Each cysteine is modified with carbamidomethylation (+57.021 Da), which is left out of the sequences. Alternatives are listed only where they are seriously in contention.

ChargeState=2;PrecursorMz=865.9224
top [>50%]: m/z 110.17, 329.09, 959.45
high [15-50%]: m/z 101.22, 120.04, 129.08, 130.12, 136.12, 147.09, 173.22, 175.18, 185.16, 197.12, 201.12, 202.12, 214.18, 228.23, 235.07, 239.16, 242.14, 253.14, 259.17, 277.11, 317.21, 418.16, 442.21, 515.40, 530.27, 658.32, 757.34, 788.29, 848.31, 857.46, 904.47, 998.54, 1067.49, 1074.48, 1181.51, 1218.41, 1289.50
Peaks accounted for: y9 959.45, b3 329.09, y1 175.18, y3 317.21, a2 173.22, b2 201.12, y12 1218.41, y10 1074.48, y13 1289.50, b4 442.21, y2-H2O 228.23
Interpretation: TVQIAGSDPVEMADAAR (99%)
Molecular formula: C71H119N21O27S; Theoretical neutral mass: 1729.8305 Da; Intensity explained: 35%; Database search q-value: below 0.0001

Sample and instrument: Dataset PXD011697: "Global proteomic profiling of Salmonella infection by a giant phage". Sample origin: Salmonella phage SPN3US. Recorded for this sample: material: cells; medium: M9CA medium with glucose. Proteins were digested with trypsin. Acquired on Orbitrap Fusion Lumos. Fragments were measured at unit resolution, so match them within 0.5 m/z.